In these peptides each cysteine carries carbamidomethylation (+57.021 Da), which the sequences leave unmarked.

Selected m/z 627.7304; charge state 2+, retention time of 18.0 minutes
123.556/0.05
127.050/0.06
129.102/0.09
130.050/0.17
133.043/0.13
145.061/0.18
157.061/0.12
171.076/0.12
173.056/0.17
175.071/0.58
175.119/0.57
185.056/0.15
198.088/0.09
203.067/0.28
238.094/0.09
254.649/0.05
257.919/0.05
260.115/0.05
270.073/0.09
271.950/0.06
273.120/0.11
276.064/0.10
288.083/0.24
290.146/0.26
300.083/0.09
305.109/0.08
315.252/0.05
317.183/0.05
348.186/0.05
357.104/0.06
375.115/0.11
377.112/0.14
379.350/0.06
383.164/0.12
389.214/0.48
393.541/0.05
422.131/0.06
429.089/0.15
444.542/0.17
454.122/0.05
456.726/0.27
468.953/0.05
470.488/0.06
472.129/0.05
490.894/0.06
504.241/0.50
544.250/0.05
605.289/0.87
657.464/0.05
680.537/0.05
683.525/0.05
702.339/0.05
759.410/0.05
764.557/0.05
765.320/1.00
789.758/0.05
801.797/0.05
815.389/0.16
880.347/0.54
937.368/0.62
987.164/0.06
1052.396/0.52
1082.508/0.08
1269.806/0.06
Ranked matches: {"DSN(+0.98)GDCTDVDR": "confident"}
Elemental formula: C45H71N15O25S
Calculated monoisotopic mass: 1253.4466 Da
Backbone bonds with an ion: 9 of 10
Order taken from the database: D1-S2
Identified fragments:
123.556/0.05 "?"
127.050/0.06 "?"
129.102/0.09 "?"
130.050/0.17 "?"
133.043/0.13 "immonium C(cam)"
145.061/0.18 "internal-N(+0.98)G-CO"
157.061/0.12 "?"
171.076/0.12 "?"
173.056/0.17 "internal-N(+0.98)G"
175.071/0.58 "a2"
175.119/0.57 "y1"
185.056/0.15 "b2-H2O"
198.088/0.09 "?"
203.067/0.28 "b2"
238.094/0.09 "?"
254.649/0.05 "?"
257.919/0.05 "?"
260.115/0.05 "?"
270.073/0.09 "?"
271.950/0.06 "?"
273.120/0.11 "y2-NH3"
276.064/0.10 "internal-DC"
288.083/0.24 "internal-N(+0.98)GD"
290.146/0.26 "y2"
300.083/0.09 "b3-H2O"
305.109/0.08 "?"
315.252/0.05 "?"
317.183/0.05 "?"
348.186/0.05 "?"
357.104/0.06 "b4-H2O"
375.115/0.11 "b4"
377.112/0.14 "internal-DCT"
379.350/0.06 "?"
383.164/0.12 "y6++"
389.214/0.48 "y3"
393.541/0.05 "?"
422.131/0.06 "?"
429.089/0.15 "?"
444.542/0.17 "?"
454.122/0.05 "?"
456.726/0.27 "?"
468.953/0.05 "?"
470.488/0.06 "?"
472.129/0.05 "b5-H2O"
490.894/0.06 "?"
504.241/0.50 "y4"
544.250/0.05 "?"
605.289/0.87 "y5"
657.464/0.05 "?"
680.537/0.05 "?"
683.525/0.05 "?"
702.339/0.05 "?"
759.410/0.05 "?"
764.557/0.05 "?"
765.320/1.00 "y6"
789.758/0.05 "?"
801.797/0.05 "?"
815.389/0.16 "?"
880.347/0.54 "y7"
937.368/0.62 "y8"
987.164/0.06 "?"
1052.396/0.52 "y9"
1082.508/0.08 "?"
1269.806/0.06 "?"

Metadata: This sample is of Homo sapiens origin. Precursors were fragmented using HCD.